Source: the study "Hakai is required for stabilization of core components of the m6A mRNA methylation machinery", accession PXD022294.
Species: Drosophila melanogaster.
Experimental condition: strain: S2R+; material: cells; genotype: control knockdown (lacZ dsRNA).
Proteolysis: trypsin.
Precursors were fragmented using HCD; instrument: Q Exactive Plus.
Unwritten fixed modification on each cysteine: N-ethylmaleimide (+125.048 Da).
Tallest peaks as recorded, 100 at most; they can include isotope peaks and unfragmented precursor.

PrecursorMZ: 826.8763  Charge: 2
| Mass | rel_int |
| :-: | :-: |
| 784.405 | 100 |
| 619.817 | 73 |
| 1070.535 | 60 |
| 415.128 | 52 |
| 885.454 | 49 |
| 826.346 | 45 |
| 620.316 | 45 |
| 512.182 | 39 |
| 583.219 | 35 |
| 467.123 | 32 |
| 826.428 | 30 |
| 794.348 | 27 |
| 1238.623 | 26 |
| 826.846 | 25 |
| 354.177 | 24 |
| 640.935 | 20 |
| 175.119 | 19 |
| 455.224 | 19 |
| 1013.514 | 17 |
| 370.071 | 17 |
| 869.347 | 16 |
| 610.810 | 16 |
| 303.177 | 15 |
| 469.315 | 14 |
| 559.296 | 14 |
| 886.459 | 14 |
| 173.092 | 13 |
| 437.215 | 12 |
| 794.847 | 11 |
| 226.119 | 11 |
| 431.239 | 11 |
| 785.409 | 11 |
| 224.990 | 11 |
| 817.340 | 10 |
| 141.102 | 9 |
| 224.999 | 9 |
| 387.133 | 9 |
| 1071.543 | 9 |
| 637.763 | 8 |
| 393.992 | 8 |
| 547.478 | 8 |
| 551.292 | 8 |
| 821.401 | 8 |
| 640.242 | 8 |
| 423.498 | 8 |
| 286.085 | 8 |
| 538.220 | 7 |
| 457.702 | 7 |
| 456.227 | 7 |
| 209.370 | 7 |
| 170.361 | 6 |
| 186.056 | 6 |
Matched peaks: 175.119: y1, 226.119: internal-PQ, 286.085: b2, 303.177: y2, 354.177: internal-PQQ, 387.133: a3, 415.128: b3, 431.239: y3, 455.224: internal-QTPQ, 456.227: internal-QTPQ isotope, 512.182: b4, 559.296: y4, 583.219: b5, 610.810: y11-H2O++, 619.817: y11++, 620.316: y11++ isotope, 640.242: b6, 784.405: y6, 785.409: y6 isotope, 869.347: b8, 885.454: y7, 886.459: y7 isotope, 1013.514: y8, 1070.535: y9, 1071.543: y9 isotope, 1238.623: y11
Call: CGEPAGQTPQQQQR
Match probability: 99%
Calculated monoisotopic mass: 1651.7373 Da
Error: +0.5 ppm
Explained intensity: 66%
Bond coverage: 11 of 13
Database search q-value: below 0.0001
Observed mass: 1651.738 Da